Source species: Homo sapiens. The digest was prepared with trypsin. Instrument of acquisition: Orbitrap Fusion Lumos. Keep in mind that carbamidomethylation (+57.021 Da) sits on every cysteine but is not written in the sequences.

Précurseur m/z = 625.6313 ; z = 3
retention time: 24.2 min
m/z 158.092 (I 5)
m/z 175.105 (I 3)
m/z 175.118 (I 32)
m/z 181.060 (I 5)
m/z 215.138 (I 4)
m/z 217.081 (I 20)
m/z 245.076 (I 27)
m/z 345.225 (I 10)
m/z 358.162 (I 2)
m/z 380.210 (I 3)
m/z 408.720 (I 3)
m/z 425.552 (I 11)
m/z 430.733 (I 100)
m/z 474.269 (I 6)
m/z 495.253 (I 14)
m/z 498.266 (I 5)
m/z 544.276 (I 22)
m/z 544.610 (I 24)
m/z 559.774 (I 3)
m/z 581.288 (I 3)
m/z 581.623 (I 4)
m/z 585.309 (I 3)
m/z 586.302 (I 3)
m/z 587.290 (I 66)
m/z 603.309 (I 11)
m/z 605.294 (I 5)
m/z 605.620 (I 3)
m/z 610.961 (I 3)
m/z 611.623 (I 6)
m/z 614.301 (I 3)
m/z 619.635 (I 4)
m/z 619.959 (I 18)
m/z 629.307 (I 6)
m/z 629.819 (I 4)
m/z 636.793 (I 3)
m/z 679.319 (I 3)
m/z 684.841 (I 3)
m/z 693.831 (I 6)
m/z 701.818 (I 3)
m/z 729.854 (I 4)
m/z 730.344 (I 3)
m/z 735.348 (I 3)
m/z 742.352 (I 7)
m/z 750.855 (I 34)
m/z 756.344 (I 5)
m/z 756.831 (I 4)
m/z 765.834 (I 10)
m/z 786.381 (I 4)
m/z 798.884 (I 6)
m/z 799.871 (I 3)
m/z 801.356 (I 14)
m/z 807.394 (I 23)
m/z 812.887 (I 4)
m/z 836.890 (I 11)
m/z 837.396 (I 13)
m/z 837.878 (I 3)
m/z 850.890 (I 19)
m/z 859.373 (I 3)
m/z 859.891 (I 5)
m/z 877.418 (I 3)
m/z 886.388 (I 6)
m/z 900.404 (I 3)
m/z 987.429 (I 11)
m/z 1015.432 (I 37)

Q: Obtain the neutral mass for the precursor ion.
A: The value is 1873.872 Da, the product of (m/z − 1.00728) and 3.

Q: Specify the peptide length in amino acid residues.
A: Length: 15 residues.

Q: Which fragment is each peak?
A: 175.118 (y1 +R); 345.225 (y3 +AV); 474.269 (y4 +E); 603.309 (y5 +E); 380.210 (y6^2 +R); 430.733 (y7^2 +T); 495.253 (y8^2 +E); 559.774 (y9^2 +E); 544.276 (y13^3); 587.290 (y14^3 +E); 245.076 (b2 +DE); 358.162 (b3 +L); 886.388 (b7); 1015.432 (b8 +E); 636.793 (b10^2 +TR); 765.834 (b12^2 +EE); 801.356 (b13^2 +A); 850.890 (b14^2 +V); 158.092 (y1-NH3); 629.307 (y10-NH3^2); 693.831 (y11-NH3^2); 750.855 (y12-NH3^2); 807.394 (y13-NH3^2); 756.831 (b12-H2O^2); 217.081 (a2); 619.635 (precursor-H2O^3); 619.959 (precursor-NH3^3); 544.610 (y13^3 M+1)

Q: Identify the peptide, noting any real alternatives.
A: DELNEREETREEAVR
Confidence: very high
Close rivals: none in contention